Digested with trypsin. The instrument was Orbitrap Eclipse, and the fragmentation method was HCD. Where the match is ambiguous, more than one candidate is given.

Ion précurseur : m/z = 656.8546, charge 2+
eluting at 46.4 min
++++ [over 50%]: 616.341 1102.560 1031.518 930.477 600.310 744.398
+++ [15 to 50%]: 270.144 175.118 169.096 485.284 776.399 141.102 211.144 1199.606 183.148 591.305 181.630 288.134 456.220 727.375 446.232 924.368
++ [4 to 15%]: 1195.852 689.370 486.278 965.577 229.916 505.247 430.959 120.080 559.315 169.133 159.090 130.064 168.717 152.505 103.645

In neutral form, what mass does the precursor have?
Result 1311.695 Da; calc: (m/z − 1.00728) × 2.

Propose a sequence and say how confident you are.
IPATWQGIEAAR - secure, 99%

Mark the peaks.
175.12 [y1]; 446.23 [y4]; 559.32 [y5]; 616.34 [y6]; 744.40 [y7]; 930.48 [y8]; 1031.52 [y9]; 1102.56 [y10]; 1199.61 [y11]; 600.31 [y11^2]; 211.14 [b2]; 727.38 [y7-NH3]; 591.31 [y11-H2O^2]; 183.15 [a2]; 141.10 [int PA-CO]; 169.10 [int PA]; 270.14 [int PAT]; 288.13 [int TW]; 456.22 [int PATW]; 159.09 [imm. W]

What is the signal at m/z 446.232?
The peak at m/z 446.232 comes from y4, that is, the last 4 residues (EAAR), charge 1+.